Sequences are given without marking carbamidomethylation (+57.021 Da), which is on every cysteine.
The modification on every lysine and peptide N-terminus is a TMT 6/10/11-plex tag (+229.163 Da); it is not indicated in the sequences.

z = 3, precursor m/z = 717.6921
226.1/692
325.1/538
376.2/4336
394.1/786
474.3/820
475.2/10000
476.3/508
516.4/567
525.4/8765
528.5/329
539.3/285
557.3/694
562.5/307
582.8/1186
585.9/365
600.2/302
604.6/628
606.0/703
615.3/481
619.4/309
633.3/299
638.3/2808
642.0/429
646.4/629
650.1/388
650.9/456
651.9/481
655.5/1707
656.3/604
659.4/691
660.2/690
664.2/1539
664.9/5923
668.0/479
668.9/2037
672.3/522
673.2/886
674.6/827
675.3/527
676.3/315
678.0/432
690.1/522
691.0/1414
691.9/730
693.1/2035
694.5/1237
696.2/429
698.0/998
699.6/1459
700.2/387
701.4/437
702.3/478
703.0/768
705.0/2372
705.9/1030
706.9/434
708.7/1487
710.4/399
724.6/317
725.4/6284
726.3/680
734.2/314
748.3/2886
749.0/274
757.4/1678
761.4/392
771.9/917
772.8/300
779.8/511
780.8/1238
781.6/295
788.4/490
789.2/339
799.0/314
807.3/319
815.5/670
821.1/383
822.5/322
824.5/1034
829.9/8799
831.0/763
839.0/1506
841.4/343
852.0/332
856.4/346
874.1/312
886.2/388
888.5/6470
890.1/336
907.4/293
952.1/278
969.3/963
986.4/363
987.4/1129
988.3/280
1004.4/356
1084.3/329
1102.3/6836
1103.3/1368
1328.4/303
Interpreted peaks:
m/z 376.2: y1
m/z 475.2: y2
m/z 638.3: y3
m/z 725.4: y4
m/z 824.5: y5
m/z 525.4: y7++
m/z 582.8: y8++
m/z 633.3: y9++
m/z 987.4: b7
m/z 1102.3: b8
m/z 600.2: b9++
m/z 664.2: b10++
m/z 757.4: b12++
m/z 839.0: b13++
m/z 888.5: b14++
m/z 969.3: b7-H2O
m/z 1004.4: b8-H3PO4
m/z 615.3: b10-H3PO4++
m/z 705.0: b11-H2O++
m/z 708.7: b12-H3PO4++
m/z 748.3: b12-H2O++
m/z 829.9: b13-H2O++
m/z 476.3: y2 isotope
m/z 726.3: y4 isotope
m/z 988.3: b7 isotope
m/z 1103.3: b8 isotope
Match: DSSSS(+79.97)LTDPQVSYVK
Chance of being right: 25%
Other possibilities: DS(+79.97)SSSLTDPQVSYVK (25%); DSS(+79.97)SSLTDPQVSYVK (20%); DSSS(+79.97)SLTDPQVSYVK (15%)
From protein: FERM, ARHGEF and pleckstrin domain-containing protein 2 (FARP2, O94887); Taxon: Homo sapiens; Neutral mass: 2150.054 Da

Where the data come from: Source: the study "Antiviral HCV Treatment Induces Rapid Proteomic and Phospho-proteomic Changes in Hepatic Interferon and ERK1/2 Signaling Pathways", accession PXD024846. Sample source (organism): Homo sapiens. Conditions of this sample: material: liver biopsy; clinical group: chronic hepatitis C virus infection; treatment: before and after direct-acting antiviral therapy mixed in TMT plex. The data come from Orbitrap Fusion. Low-resolution MS/MS; allow 0.5 m/z on fragment masses.